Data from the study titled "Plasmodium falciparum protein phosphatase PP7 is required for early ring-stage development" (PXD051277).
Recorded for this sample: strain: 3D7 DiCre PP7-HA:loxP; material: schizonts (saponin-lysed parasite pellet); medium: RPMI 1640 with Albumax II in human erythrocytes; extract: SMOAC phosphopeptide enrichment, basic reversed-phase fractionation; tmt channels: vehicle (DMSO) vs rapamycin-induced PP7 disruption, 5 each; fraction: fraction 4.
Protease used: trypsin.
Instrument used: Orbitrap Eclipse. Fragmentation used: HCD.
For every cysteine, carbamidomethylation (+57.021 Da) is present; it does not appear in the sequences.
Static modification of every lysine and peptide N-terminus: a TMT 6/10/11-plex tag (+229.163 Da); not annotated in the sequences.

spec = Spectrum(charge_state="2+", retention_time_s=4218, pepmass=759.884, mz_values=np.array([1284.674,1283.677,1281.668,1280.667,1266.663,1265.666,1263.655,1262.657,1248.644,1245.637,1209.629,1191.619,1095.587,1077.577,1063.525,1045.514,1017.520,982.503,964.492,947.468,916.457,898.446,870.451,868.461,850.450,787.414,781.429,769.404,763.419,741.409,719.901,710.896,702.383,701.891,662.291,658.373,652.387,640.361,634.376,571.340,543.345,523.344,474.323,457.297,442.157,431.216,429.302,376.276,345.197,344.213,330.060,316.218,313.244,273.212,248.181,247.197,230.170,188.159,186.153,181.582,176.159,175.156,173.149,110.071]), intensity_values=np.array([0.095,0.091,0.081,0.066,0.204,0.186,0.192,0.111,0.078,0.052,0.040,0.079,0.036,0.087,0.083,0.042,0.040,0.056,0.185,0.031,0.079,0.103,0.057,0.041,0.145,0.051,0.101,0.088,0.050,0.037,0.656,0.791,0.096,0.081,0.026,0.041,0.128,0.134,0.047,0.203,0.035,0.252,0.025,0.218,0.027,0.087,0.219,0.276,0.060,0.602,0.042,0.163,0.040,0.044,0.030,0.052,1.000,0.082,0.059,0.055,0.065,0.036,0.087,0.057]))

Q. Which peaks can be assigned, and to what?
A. {"376.276": "y1+", "523.344": "y2+", "652.387": "y3+", "781.429": "y4+", "344.213": "b1+", "457.297": "b2+", "571.340": "b3+", "634.376": "y3-H2O+", "763.419": "y4-H2O+", "850.450": "y5-H3PO4+", "964.492": "y6-H3PO4+", "1077.577": "y7-H3PO4+", "640.361": "b4-H3PO4+", "769.404": "b5-H3PO4+", "898.446": "b6-H3PO4+", "1045.514": "b7-H3PO4+", "316.218": "a1+", "429.302": "a2+", "543.345": "a3+", "710.896": "precursor-H3PO4++", "230.170": "whole tag"}

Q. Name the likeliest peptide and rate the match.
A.
1. NINS[+79.9663]EEFK 0.99

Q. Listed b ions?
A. b1, b2 and b3.

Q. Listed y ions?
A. y1, y2, y3 and y4.

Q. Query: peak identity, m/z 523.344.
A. Peak at m/z 523.344, assigned y2+: the last 2 residues (FK), charge 1+.

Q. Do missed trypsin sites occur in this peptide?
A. Missed sites: 0.